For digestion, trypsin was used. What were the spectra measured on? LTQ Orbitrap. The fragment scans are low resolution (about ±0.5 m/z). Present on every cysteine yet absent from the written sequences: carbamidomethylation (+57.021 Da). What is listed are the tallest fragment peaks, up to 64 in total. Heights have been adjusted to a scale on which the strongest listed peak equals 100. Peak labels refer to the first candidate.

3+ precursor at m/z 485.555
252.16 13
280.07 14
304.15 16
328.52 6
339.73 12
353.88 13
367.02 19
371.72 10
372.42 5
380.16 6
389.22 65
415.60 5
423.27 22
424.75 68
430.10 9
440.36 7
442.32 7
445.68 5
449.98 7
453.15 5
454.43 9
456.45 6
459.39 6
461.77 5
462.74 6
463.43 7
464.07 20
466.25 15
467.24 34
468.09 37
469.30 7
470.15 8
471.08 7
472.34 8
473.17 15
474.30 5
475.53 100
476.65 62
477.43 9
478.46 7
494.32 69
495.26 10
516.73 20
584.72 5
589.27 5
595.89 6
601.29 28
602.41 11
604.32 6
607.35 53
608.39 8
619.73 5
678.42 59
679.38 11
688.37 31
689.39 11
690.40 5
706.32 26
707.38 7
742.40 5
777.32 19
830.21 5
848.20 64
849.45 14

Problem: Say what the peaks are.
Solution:
423.27: y3 +M(ox)EK
494.32: y4 +A
607.35: y5 +L
678.42: y6 +A
339.73: y6(2+)
430.10: b4
706.32: b6 +M(ox)E
353.88: b6(2+)
777.32: b7 +A
389.22: b7(2+)
424.75: b8(2+) +A
516.73: b10(2+) +LA
472.34: b9-H2O(2+)
495.26: y4 13C
608.39: y5 13C
679.38: y6 13C
707.38: b6 13C

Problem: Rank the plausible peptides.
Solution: TQEAM(ox)EAALAM(ox)EK (confidence 99%)

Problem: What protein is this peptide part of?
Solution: Ferritin light chain 1 (Ftl1, P29391), residues 93 to 105 (not unique: other genes encoding it, 5).

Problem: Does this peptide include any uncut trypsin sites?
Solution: There are none.

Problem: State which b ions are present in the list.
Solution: b4, b6, b7, b8 and b10.

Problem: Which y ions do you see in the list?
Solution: y3, y4, y5 and y6.